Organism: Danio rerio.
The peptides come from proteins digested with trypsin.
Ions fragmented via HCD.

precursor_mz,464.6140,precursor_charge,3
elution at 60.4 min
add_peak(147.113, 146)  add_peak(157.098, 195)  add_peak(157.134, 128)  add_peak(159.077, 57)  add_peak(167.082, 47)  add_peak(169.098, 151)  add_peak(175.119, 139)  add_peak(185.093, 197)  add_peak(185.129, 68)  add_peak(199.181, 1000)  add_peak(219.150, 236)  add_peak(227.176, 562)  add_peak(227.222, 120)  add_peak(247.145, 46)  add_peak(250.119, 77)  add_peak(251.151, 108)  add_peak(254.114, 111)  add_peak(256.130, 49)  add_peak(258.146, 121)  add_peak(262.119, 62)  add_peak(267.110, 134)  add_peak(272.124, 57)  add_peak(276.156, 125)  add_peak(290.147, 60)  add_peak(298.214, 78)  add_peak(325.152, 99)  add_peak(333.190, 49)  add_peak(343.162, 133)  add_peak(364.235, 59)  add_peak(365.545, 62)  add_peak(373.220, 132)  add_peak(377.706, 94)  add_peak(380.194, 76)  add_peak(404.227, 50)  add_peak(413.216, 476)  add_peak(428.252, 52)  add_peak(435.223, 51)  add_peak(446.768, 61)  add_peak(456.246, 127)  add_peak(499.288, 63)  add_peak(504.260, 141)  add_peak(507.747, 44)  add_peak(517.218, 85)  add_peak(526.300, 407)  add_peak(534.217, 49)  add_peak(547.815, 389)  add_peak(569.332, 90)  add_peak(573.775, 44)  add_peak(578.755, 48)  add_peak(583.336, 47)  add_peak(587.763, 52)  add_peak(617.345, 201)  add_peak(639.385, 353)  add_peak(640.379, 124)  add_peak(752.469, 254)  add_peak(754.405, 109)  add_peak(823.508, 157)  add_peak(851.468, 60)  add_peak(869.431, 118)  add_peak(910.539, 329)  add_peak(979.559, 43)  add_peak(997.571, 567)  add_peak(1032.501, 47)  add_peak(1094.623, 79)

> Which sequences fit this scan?
* LLAPSSALIIHEK: 0.99

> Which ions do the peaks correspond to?
y1 = 147.113, y2 = 276.156, y3 = 413.216, y4 = 526.300, y5 = 639.385, y6 = 752.469, y7 = 823.508, y8 = 910.539, y9 = 997.571, y9(2+) = 499.288, y10 = 1094.623, y10(2+) = 547.815, y10(3+) = 365.545, y11(2+) = 583.336, b2 = 227.176, b3 = 298.214, b6 = 569.332, y2-H2O = 258.146, y8-H2O(2+) = 446.768, y9-H2O = 979.559, a2 = 199.181, int PS-CO = 157.098, int LA-CO = 157.134, int SA = 159.077, int PS-H2O = 167.082, int AP = 169.098, int PS = 185.093, int LA = 185.129, int IH = 251.151, int PSS-H2O = 254.114, int APS = 256.130, int HE = 267.110, int PSS = 272.124, int APSS = 343.162, int IIH = 364.235, int IHE = 380.194, int PSSAL = 456.246
Probably co-isolated: VFNYNHLMPTR (3+, m/z 464.57): y1 = 175.119, b2 = 247.145, y3 = 373.220, y4 = 504.260, y5 = 617.345, y6 = 754.405